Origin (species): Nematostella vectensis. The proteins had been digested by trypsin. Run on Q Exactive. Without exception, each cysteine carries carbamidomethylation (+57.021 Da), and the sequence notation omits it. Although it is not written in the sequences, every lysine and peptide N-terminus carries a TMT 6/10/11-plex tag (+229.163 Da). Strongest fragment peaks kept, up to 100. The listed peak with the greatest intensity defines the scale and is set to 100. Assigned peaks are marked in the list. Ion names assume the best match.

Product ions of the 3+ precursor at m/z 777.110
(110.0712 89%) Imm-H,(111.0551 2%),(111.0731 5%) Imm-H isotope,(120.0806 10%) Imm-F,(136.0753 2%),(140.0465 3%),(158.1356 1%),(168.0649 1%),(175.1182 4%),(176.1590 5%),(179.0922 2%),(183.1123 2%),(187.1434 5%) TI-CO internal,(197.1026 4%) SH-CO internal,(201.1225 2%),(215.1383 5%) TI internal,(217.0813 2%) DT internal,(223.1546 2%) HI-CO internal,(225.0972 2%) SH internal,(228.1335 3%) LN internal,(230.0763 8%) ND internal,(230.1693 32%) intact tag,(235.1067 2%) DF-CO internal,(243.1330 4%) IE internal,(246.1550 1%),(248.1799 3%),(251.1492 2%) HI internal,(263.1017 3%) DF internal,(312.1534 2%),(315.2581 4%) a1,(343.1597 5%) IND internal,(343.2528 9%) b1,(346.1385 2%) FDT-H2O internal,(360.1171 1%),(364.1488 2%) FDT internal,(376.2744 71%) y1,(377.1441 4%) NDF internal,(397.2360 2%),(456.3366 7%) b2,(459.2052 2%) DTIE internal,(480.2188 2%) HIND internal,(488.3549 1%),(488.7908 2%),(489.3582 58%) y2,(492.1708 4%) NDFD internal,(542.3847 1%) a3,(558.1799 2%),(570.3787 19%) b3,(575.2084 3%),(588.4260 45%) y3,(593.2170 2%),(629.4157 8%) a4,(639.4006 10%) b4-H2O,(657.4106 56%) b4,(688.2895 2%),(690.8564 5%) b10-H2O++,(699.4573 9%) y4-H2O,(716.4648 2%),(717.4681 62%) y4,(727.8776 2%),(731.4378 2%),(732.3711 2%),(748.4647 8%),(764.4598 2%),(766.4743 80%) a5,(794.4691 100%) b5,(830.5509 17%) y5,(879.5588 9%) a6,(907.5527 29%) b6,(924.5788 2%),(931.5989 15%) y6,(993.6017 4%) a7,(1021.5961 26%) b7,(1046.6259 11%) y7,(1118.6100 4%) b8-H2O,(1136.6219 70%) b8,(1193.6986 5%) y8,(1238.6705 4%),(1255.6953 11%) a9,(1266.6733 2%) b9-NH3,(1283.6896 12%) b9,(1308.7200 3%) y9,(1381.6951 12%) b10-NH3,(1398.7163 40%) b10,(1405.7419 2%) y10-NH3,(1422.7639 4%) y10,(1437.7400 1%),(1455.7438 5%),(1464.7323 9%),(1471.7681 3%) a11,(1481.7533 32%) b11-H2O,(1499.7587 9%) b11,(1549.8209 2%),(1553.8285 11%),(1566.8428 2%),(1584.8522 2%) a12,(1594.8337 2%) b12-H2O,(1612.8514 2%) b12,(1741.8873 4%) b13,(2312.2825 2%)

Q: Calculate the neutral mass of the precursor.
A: Computed: 2328.308 Da. Method: (m/z − 1.00728) × 3.

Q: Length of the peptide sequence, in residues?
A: The peptide has 16 residues.

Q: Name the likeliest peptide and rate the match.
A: LLNSHINDFDTIEVIK
Confidence: 99%

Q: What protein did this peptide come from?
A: CNH domain-containing protein (NEMVEDRAFT_v1g184615, A7S1S5), residues 748 to 763.

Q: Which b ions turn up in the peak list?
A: b1, b2, b3, b4, b5, b6, b7, b8, b9, b10, b11, b12 and b13.